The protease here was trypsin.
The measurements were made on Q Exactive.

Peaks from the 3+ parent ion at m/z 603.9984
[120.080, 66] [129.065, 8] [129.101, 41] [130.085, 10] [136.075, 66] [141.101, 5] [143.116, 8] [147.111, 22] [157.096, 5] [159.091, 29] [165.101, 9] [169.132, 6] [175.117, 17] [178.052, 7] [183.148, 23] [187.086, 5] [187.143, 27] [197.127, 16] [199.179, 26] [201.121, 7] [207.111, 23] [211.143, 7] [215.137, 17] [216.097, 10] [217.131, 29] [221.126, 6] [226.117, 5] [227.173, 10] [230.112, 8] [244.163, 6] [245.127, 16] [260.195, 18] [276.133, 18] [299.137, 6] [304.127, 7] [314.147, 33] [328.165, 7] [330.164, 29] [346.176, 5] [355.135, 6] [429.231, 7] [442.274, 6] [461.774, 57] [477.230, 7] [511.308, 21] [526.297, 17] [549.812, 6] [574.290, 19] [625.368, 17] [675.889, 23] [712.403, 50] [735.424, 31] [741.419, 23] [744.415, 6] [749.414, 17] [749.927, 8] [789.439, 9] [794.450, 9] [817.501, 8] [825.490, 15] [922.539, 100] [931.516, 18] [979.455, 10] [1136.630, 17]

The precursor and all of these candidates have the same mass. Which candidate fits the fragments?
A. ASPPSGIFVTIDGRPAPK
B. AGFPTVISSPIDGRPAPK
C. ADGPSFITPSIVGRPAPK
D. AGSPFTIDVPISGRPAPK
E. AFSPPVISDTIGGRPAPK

AGSPFTIDVPISGRPAPK, option D. A count of matched b and y ions gives 3 for A, 5 for B, 5 for C, 13 for D and 4 for E.

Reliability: 99%
Peak identities: y1 = 147.11, y2 = 244.16, y6 = 625.37, y7 = 712.40, y8 = 825.49, y9 = 922.54, y9++ = 461.77, y10++ = 511.31, y11 = 1136.63, y13++ = 675.89, y14++ = 749.41, b2 = 129.07, b3 = 216.10, y1-H2O = 129.10, y1-NH3 = 130.09, y15-NH3++ = 789.44, internal PFT-H2O = 328.17, internal TID = 330.16, internal PFT = 346.18, internal TIDV = 429.23, internal FTID = 477.23, imm F = 120.08